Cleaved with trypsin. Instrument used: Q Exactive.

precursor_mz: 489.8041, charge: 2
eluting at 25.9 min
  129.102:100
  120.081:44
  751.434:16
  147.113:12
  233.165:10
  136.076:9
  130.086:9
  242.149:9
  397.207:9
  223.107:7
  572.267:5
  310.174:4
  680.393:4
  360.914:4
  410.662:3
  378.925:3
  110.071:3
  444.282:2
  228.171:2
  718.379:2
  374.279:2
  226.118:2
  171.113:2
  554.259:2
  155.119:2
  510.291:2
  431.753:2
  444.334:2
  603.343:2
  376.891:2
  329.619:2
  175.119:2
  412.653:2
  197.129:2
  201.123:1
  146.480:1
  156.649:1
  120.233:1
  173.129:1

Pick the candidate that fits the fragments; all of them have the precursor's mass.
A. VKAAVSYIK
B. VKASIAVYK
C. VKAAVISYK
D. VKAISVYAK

VKAAVISYK, choice C.

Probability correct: 99%
Fragment matches: 129.102 (y1-H2O), 751.434 (y7), 147.113 (y1), 136.076 (immonium Y), 130.086 (y1-NH3), 242.149 (int. AAV), 397.207 (y3), 310.174 (y2), 680.393 (y6), 228.171 (b2), 510.291 (y4), 431.753 (y8-NH3++)